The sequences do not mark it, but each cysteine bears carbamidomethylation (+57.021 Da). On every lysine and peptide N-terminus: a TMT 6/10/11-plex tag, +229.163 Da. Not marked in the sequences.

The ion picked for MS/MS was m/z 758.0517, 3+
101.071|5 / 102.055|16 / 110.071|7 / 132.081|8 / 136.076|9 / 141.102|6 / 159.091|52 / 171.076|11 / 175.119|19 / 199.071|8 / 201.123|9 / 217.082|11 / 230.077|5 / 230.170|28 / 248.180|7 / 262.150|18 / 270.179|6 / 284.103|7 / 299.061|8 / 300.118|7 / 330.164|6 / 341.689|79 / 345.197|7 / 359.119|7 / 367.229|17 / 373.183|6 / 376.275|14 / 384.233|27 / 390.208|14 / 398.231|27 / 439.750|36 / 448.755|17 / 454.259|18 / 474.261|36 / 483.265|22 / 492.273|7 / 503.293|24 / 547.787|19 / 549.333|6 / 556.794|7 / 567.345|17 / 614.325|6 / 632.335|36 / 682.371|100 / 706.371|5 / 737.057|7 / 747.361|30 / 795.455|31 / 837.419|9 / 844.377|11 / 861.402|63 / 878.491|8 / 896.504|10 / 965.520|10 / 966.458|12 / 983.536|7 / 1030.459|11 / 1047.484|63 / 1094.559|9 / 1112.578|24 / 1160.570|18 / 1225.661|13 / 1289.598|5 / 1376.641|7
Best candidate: HSIDITSELWNDELQSR 99%
Chemical formula: C95[13C]4H155N26[15N]O34
Mass error: -0.1 ppm
Intensity explained: 84%
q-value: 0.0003
Taxon: Gallus gallus
Neutral mass: 2271.133 Da
Residues the ladder does not order: none
Peak labels:
m/z 175.119: y1
m/z 262.150: y2
m/z 390.208: y3
m/z 503.293: y4
m/z 632.335: y5
m/z 747.361: y6
m/z 861.402: y7
m/z 1047.484: y8
m/z 1160.570: y9
m/z 1376.641: y11
m/z 367.229: b1
m/z 454.259: b2
m/z 567.345: b3
m/z 682.371: b4
m/z 341.689: b4^2
m/z 795.455: b5
m/z 398.231: b5^2
m/z 896.504: b6
m/z 448.755: b6^2
m/z 983.536: b7
m/z 492.273: b7^2
m/z 1112.578: b8
m/z 556.794: b8^2
m/z 1225.661: b9
m/z 706.371: b10^2
m/z 373.183: y3-17
m/z 614.325: y5-18
m/z 844.377: y7-17
m/z 1030.459: y8-17
m/z 549.333: b3-18
m/z 878.491: b6-18
m/z 439.750: b6-18^2
m/z 965.520: b7-18
m/z 483.265: b7-18^2
m/z 1094.559: b8-18
m/z 547.787: b8-18^2
m/z 199.071: internal SE-18
m/z 201.123: internal SI
m/z 217.082: internal SE
m/z 230.077: internal ND
m/z 330.164: internal DIT
m/z 359.119: internal NDE
m/z 101.071: imm(Q)
m/z 102.055: imm(E)
m/z 110.071: imm(H)
m/z 159.091: imm(W)
m/z 230.170: cleaved tag

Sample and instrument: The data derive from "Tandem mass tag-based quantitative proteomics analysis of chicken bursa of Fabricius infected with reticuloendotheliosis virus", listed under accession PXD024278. Sample organism: Gallus gallus. Digestion of the proteins employed trypsin. MS2 spectra: HCD, acquired on Q Exactive Plus.